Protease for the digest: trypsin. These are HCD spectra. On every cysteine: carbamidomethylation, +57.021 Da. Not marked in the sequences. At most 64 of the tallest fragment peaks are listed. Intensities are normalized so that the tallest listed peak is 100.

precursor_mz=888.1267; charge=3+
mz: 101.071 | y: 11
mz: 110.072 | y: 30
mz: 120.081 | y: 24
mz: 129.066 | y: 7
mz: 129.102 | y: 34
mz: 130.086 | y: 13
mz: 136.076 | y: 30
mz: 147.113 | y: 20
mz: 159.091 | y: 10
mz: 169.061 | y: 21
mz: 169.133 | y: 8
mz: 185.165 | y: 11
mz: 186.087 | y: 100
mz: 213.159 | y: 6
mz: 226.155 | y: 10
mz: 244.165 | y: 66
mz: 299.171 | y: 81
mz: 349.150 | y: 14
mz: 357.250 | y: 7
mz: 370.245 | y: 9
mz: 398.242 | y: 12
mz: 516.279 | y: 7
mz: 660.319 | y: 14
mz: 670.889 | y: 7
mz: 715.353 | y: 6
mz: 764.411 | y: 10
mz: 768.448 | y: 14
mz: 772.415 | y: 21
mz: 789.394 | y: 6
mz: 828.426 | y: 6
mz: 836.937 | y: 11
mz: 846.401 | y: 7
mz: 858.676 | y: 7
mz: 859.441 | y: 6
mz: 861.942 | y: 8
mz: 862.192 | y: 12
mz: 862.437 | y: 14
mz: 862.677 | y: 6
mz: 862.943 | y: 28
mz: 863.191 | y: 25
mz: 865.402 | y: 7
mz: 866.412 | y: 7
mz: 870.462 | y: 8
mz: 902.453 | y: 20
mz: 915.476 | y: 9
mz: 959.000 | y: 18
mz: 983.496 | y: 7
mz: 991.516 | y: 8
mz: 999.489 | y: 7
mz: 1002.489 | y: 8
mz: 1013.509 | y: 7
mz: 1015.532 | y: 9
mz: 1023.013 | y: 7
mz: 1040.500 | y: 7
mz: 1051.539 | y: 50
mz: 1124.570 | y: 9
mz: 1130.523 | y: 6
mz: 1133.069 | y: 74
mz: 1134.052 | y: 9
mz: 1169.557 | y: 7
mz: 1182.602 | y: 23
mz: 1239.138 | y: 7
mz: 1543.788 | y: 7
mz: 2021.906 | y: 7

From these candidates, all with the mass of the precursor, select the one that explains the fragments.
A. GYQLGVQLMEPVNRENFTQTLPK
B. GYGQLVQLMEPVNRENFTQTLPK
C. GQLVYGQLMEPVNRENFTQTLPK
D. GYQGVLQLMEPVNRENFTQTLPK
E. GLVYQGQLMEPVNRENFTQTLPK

GQLVYGQLMEPVNRENFTQTLPK, choice C.

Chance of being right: 99%
Annotated peaks: 101.071 -> imm Q; 120.081 -> imm F; 129.102 -> y1-18; 130.086 -> y1-17; 136.076 -> imm Y; 147.113 -> y1; 169.061 -> b2-17; 185.165 -> internal LV-28; 186.087 -> b2; 213.159 -> internal LV; 226.155 -> y2-18; 244.165 -> y2; 299.171 -> b3; 349.150 -> internal YGQ; 357.250 -> y3; 370.245 -> a4; 398.242 -> b4; 772.415 -> y13^2; 828.426 -> y14-17^2; 836.937 -> y14^2; 902.453 -> y15^2; 959.000 -> y16^2; 1051.539 -> y18^2; 1133.069 -> y19^2; 1182.602 -> y20^2; 1239.138 -> y21^2